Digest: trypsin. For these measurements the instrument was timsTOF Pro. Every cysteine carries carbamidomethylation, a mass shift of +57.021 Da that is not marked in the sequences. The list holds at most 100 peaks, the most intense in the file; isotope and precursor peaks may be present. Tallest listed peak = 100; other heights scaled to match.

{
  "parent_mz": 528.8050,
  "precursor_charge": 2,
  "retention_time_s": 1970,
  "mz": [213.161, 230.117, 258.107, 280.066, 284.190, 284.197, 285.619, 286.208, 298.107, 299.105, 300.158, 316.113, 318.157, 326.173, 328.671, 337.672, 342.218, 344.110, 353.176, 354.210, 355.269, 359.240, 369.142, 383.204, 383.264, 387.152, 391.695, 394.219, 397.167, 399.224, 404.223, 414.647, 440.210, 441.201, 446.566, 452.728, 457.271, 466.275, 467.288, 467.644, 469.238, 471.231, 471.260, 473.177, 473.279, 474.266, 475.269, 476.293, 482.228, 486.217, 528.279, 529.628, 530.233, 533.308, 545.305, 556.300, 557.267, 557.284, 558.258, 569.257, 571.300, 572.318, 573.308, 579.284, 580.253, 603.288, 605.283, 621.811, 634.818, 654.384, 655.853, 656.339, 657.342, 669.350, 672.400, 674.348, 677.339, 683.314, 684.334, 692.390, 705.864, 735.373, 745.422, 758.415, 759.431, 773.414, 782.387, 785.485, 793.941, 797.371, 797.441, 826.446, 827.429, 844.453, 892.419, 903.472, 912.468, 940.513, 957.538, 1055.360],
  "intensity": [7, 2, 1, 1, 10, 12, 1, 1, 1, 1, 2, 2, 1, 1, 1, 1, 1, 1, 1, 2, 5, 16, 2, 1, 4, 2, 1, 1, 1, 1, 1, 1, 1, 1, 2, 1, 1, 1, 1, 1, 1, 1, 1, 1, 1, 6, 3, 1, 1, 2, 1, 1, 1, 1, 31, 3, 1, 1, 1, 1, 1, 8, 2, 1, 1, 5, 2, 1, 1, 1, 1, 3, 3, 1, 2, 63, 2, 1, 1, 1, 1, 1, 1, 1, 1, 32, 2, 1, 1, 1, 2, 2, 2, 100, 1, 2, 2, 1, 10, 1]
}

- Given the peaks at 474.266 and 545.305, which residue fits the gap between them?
  The step is 71.039; alanine (A) has residue mass 71.037 and matches it.

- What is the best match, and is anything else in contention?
  VLAVEADALR
Reliability: confident

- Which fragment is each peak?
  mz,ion
359.24,y3
474.27,y4
545.31,y5
674.35,y6
773.41,y7
844.45,y8
957.54,y9
213.16,b2
284.20,b3
383.26,b4
656.34,y6-H2O
328.67,y6-H2O^2
826.45,y8-H2O
827.43,y8-NH3
940.51,y9-NH3
355.27,a4
258.11,int(ADA)
300.16,int(AVE)
316.11,int(EAD)
387.15,int(EADA)
475.27,y4+i

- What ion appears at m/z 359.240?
  The signal at m/z 359.240 corresponds to y3, namely the last 3 residues (ALR), charge 1+.

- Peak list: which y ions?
  y3, y4, y5, y6, y7, y8 and y9.

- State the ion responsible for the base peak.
  m/z 844.453 is y8: the last 8 residues (AVEADALR), charge 1+.